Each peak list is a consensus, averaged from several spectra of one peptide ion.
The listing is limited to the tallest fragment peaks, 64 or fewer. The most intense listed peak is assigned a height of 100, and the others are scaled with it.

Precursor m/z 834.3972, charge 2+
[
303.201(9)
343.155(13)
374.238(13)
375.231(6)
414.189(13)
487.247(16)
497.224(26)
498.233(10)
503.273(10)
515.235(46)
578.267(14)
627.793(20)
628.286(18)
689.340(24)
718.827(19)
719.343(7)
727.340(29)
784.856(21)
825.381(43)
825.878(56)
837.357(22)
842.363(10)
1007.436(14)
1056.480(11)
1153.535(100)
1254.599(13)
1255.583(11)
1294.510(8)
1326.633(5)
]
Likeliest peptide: VDQATPTEHGEEAGVK, very strong, 99%
Modifications: none; Chemical formula: C69H110N20O28; Calculated monoisotopic mass: 1666.7798 Da; Matched intensity: 89%; Stretches of unproven order: T7-E8, G10-E11, G14-K16
Interpreted peaks:
303.201 y3
343.155 b3
374.238 y4
414.189 b4
487.247 a5
497.224 b5-H2O
498.233 b5-H2O M+1
503.273 y5
515.235 b5
627.793 y12++
628.286 y12++ M+1
689.340 y7
718.827 y14-NH3++
727.340 y14++
784.856 y15++
825.381 p-H2O++
825.878 p-NH3++
842.363 b8
1056.480 y10
1153.535 y11
1254.599 y12
1255.583 y12 M+1
1294.510 b12

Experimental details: The sample was sourced from Zea mays. Tandem mass spectra were obtained by CID.